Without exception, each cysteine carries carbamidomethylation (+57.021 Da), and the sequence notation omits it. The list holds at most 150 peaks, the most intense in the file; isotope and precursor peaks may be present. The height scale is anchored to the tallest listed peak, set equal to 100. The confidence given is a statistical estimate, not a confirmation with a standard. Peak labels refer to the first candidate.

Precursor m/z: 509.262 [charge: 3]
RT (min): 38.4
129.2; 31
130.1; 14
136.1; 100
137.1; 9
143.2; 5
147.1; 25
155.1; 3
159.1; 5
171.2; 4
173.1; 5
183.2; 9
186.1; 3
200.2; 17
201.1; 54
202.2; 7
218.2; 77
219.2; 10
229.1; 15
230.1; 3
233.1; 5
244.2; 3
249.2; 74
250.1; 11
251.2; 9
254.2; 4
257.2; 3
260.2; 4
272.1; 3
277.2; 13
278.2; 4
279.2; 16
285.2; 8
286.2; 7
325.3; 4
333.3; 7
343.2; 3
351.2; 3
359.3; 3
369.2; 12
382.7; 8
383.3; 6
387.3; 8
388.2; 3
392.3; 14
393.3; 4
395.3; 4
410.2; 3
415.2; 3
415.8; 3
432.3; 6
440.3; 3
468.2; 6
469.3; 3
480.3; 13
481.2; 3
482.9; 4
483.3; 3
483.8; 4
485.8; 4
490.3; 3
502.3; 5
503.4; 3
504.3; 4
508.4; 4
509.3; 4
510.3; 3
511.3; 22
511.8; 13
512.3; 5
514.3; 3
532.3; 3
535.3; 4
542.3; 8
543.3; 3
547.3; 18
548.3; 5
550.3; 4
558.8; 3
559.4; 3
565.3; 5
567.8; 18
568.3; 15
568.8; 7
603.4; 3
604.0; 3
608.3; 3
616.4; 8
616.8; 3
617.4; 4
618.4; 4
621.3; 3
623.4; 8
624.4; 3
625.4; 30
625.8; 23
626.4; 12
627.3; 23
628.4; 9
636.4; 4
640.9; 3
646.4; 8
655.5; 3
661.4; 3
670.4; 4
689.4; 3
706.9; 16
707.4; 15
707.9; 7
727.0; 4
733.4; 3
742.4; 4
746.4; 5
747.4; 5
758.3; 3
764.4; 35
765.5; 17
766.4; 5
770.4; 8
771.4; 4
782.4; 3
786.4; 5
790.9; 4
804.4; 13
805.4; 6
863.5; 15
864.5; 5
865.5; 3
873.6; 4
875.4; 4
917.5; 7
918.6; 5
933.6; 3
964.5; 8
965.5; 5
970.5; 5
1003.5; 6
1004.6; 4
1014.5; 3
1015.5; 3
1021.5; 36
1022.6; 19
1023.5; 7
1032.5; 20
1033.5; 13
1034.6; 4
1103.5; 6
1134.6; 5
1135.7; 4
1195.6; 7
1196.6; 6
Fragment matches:
y1-H2O: 129.2
Y immonium: 136.1
y1: 147.1
y2-H2O: 200.2
y2-NH3: 201.1
y2: 218.2
a2: 249.2
b2: 277.2
y3: 333.3
y6 2+: 382.7
b3: 392.3
b3 isotope: 393.3
y4: 480.3
y4 isotope: 481.2
y9 2+: 511.3
y10 2+: 567.8
y11-H2O 2+: 616.4
y11 2+: 625.4
y5: 627.3
y5 isotope: 628.4
y12 2+: 706.9
y6: 764.4
y6 isotope: 765.5
y7: 863.5
y7 isotope: 864.5
y8: 964.5
y8 isotope: 965.5
y9: 1021.5
y9 isotope: 1022.6
y10: 1134.6
y10 isotope: 1135.7
What it could be:
* LYDLGTVHFFDAK | 99%
Chemical formula: C73H104N16O20
Explained intensity: 51%
Cleavages seen: 12 of 12
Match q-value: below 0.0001
Taxon: Nitrosopumilus maritimus
Measured neutral mass: 1524.764 Da
Order not shown by the fragments: none

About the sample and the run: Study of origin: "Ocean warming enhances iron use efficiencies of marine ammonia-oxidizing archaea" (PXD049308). The sample was taken from Nitrosopumilus maritimus SCM1. The sample was digested using trypsin. Measured on Orbitrap Fusion. Fragment tolerance: 0.5 m/z.